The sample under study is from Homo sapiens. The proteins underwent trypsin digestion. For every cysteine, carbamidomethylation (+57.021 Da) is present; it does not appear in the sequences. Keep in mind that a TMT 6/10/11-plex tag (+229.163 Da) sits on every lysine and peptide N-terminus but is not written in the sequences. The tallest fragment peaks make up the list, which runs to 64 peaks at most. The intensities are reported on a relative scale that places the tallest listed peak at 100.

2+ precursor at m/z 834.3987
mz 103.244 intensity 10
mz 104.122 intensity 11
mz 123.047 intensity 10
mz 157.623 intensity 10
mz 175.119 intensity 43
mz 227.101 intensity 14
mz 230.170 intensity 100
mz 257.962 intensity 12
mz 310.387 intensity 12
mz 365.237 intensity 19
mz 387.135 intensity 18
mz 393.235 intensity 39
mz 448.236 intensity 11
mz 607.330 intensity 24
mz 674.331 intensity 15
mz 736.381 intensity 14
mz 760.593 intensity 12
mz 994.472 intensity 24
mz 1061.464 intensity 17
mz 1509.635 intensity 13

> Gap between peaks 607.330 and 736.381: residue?
The gap amounts to 129.051; the matching residue is glutamate (E) at residue mass 129.043.

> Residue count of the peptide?
The peptide is 12 residues long.

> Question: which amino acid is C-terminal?
The residue is arginine (R).

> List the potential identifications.
YVDESGNPECLR [0.99]

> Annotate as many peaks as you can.
y(1) +R at 175.119, y(3) +CL at 448.236, y(5) +PE at 674.331, y(9) at 1061.464, b(1) +Y at 393.235, b(3) +VD at 607.330, b(4) +E at 736.381, b(7) +SGN at 994.472, a(1) at 365.237, internal PE at 227.101, internal PEC at 387.135, tag ion at 230.170

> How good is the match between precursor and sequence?
The calculated m/z equals 834.3985; accordingly, the error equals +0.3 ppm.